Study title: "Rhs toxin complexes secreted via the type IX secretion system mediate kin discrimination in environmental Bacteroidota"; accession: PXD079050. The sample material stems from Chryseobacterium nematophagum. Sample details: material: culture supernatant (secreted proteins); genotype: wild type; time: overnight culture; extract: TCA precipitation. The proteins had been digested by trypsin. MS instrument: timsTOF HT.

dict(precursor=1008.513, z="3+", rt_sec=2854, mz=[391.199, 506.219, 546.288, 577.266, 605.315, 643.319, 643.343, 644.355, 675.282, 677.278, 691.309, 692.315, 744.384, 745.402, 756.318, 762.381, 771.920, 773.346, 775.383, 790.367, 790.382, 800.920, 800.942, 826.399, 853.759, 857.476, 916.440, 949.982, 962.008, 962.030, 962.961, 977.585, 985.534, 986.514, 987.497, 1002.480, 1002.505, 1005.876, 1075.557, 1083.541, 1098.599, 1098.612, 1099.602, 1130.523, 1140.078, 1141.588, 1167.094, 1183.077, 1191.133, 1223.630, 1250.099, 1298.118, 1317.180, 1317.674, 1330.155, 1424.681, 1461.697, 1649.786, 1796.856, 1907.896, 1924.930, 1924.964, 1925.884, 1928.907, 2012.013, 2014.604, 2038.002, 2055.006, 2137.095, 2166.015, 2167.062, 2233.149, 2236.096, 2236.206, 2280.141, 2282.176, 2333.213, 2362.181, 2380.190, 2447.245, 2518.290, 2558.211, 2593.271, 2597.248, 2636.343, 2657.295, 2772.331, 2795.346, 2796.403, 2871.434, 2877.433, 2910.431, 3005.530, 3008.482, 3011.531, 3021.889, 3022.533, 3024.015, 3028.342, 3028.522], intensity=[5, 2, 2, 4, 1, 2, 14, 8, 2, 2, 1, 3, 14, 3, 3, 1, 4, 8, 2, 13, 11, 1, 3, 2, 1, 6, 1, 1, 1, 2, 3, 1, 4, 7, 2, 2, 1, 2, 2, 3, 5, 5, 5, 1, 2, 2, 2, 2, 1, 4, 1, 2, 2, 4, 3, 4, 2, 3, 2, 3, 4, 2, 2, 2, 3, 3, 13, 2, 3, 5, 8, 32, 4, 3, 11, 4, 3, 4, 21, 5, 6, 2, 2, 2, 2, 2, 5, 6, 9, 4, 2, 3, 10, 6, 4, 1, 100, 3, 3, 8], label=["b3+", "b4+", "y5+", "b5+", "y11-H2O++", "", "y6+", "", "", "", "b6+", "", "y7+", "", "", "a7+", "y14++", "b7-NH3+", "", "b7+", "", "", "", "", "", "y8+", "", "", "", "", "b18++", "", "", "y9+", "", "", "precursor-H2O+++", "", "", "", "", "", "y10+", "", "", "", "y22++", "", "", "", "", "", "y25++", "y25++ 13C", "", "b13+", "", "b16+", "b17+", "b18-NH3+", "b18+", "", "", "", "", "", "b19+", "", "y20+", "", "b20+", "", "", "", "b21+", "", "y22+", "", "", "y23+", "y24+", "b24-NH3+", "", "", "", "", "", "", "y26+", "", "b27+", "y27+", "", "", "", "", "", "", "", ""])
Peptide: INYDANVPTDHLAGPAFQIQ(deam)ITPPSTNK (confidence 50%); alternatively INYDANVPTDHLAGPAFQIQITPPSTNK picked at isotope +1 (confidence 45%)
The extra dalton could be deamidation or an isotope peak.
Neutral mass: 3022.517 Da